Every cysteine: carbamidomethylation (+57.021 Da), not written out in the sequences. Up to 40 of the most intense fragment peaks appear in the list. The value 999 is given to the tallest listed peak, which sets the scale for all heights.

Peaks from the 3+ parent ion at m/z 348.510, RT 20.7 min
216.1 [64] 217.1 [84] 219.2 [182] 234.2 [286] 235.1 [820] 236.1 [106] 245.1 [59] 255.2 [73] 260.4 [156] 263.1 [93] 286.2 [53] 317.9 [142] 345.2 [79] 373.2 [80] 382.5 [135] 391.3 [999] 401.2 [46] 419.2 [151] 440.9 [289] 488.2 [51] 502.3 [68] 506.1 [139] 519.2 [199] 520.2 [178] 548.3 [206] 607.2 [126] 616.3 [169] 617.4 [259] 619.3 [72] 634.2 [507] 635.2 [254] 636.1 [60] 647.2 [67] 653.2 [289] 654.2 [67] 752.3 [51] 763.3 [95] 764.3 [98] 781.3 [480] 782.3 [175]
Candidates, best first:
  YVFDRESK | confident, 99%
Calculated monoisotopic mass: 1042.5084 Da
Explained intensity: 65%
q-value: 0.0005
Protein: Fructosamine deglycase FrlB (frlB, O32157)
Position in protein: 44-51
Protein's organism: Bacillus subtilis
Precursor neutral mass: 1042.508 Da
Peak identities: 234.2: y2 +SK, 519.2: y4 +RE, 634.2: y5 +D, 317.9: y5(2+), 781.3: y6 +F, 391.3: y6(2+), 440.9: y7(2+) +V, 263.1: b2 +YV, 216.1: y2-H2O, 217.1: y2-NH3, 502.3: y4-NH3, 616.3: y5-H2O, 763.3: y6-H2O, 764.3: y6-NH3, 245.1: b2-H2O, 235.1: a2, 635.2: y5 M+1, 782.3: y6 M+1

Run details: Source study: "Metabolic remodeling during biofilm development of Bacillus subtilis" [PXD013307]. In terms of species, the sample is from Bacillus subtilis subsp. subtilis NCIB 3610 = ATCC 6051 = DSM 10. The peptides come from proteins digested with trypsin. MS2 fragmentation method: HCD. Fragment masses are of low resolution, good to about 0.5 m/z.